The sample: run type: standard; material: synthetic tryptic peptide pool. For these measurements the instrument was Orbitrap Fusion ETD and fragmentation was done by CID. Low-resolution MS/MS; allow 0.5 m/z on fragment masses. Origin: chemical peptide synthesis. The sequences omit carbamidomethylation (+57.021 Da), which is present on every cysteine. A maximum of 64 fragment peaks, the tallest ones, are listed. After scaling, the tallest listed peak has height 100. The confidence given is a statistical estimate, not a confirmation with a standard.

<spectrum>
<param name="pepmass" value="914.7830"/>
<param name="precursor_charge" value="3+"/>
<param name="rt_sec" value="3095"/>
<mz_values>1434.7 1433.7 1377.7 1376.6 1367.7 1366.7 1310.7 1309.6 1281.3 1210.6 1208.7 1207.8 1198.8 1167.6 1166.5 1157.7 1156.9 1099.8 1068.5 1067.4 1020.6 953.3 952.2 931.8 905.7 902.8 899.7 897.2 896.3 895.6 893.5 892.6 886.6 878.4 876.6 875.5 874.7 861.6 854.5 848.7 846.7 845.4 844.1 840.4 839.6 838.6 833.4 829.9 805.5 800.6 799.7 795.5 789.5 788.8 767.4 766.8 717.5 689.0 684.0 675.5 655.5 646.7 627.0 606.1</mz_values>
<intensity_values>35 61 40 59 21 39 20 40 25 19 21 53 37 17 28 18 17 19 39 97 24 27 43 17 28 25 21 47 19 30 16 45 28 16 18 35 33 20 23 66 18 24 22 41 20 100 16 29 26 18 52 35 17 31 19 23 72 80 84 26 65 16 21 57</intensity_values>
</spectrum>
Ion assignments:
606.1	b11++
655.5	b12++
684.0	b13++
689.0	y12++
717.5	y13++
766.8	y14++
788.8	b15++
795.5	b7
838.6	b16++
840.4	y7 or y15++
886.6	b17-H2O++
895.6	b17++
952.2	b18++
1020.6	b19++
1067.4	y9
1068.5	y9 M+1
1099.8	b21++
1166.5	y10
1167.6	y10 M+1
1207.8	b23++
1210.6	b11
1281.3	b24++
1309.6	b12
1310.7	b12 M+1
1366.7	b13
1367.7	b13 M+1
1376.6	y12
1377.7	y12 M+1
1433.7	y13
1434.7	y13 M+1
Candidate: MGEHNLLNPGFVGPLVNIHTGDTFY
Certainty: very strong
Chemical formula: C125H184N32O36S; Matched intensity: 60%; Cleavages seen: 12 of 24; Order not fixed by the main ion series: M1-L7, N8-F11, P14-L15, T20-G21, D22-T23